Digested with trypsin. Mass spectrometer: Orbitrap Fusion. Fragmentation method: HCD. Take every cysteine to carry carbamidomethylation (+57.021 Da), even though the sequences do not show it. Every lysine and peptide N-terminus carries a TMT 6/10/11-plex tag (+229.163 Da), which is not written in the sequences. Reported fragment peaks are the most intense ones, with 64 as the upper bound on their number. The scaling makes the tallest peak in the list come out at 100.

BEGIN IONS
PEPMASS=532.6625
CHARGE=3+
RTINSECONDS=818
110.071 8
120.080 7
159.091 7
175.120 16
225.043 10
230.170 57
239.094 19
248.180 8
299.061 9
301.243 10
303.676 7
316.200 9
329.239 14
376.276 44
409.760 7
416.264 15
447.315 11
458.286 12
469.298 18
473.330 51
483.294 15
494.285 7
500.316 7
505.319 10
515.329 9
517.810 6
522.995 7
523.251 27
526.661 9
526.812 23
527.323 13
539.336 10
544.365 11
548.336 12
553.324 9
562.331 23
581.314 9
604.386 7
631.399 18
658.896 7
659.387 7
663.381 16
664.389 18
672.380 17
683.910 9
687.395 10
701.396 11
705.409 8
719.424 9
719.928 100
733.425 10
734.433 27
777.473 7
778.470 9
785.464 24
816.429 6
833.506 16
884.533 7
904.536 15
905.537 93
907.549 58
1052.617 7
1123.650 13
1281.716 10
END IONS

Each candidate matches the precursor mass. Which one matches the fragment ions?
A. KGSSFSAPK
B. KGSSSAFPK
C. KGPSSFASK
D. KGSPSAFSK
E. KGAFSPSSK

A
Looking at matched b and y ions, we get 12 for A, 7 for B, 2 for C, 2 for D and 2 for E.

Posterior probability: 99%
Labelled peaks: 230.17 is intact tag, 473.33 is y2, 376.28 is y1, 526.81 is b6^2+, 562.33 is b7^2+, 631.40 is y4, 483.29 is b5^2+, 1123.65 is b7, 544.37 is y3, 526.66 is parent-H2O^3+, 316.20 is y4^2+, 778.47 is y5, 553.32 is b7-H2O^2+, 1052.62 is b6, 409.76 is b4^2+, 120.08 is imm F, 517.81 is b6-H2O^2+